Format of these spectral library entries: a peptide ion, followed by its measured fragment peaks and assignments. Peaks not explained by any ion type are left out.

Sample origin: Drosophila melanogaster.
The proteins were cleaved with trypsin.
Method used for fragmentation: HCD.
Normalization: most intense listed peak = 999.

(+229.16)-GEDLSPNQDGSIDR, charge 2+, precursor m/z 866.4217
112.09 : 98 [imm R-NH3] / 158.09 : 169 [y1-NH3] / 173.13 : 41 [int. LS-CO] / 175.12 : 831 [y1] / 184.11 : 38 [int. PN-CO] /
201.12 : 63 [int. LS] / 212.10 : 238 [int. PN] / 229.12 : 71 [int. DL] / 230.17 : 294 [intact tag] / 243.11 : 74 [int. NQ] /
273.12 : 225 [y2-NH3] / 287.19 : 154 [b1] / 290.15 : 54 [y2] / 340.16 : 89 [int. PNQ] / 388.24 : 141 [a2] /
416.23 : 132 [b2] / 455.19 : 74 [int. PNQD] / 529.27 : 66 [y5-H2O] / 530.26 : 77 [y5-NH3] / 531.26 : 999 [b3] /
547.28 : 597 [y5] / 644.35 : 272 [b4] / 703.38 : 212 [a5] / 713.37 : 90 [b5-H2O] / 731.38 : 293 [b5] /
887.39 : 40 [y8-NH3] / 942.48 : 53 [b7] / 1001.46 : 73 [y9] / 1201.58 : 47 [y11]
Reliability: near certain, 99%

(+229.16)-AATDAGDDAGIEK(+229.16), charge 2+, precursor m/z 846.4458
230.17 : 999 [intact tag] / 244.09 : 62 [int. DAG] / 273.21 : 230 [a1] / 288.12 : 51 [int. ATD] / 301.21 : 302 [b1] /
344.25 : 94 [a2] / 359.12 : 35 [int. DAGD] / 372.24 : 197 [b2] / 376.28 : 198 [y1] / 473.29 : 50 [b3] /
505.32 : 82 [y2] / 588.32 : 319 [b4] / 659.36 : 49 [b5] / 675.42 : 56 [y4] / 746.46 : 98 [y5] /
831.40 : 48 [b7] / 946.43 : 128 [b8] / 1017.47 : 35 [b9] / 1074.49 : 51 [b10]
Reliability: near certain, 99%